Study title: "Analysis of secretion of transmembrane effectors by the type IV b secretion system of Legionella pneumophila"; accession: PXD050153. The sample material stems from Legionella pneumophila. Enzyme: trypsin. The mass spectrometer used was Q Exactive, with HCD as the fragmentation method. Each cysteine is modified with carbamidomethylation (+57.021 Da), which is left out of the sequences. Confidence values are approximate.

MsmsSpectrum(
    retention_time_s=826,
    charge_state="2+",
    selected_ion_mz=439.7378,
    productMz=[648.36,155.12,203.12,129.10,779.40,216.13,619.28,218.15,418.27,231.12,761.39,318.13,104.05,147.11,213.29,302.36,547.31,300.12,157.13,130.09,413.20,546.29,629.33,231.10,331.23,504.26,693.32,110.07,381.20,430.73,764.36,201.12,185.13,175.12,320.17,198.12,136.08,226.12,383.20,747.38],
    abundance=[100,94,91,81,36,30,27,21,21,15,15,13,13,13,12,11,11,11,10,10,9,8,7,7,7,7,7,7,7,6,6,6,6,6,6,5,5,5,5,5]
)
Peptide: VMTESIAK (confidence 0.99)
Precursor error: +3.6 ppm | Bonds covered: 7 of 7 | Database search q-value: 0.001
Peaks accounted for:
648.36  y6
203.12  a2
129.10  y1-H2O
779.40  y7
218.15  y2
418.27  y4
231.12  b2
761.39  y7-H2O
318.13  internal-TES
104.05  imm M
147.11  y1
547.31  y5
300.12  internal-TES-H2O
157.13  internal-IA-CO
130.09  y1-NH3
231.10  internal-TE
331.23  y3
381.20  y7-H2O(2+)
430.73  precursor-H2O(2+)
201.12  y2-NH3
185.13  internal-IA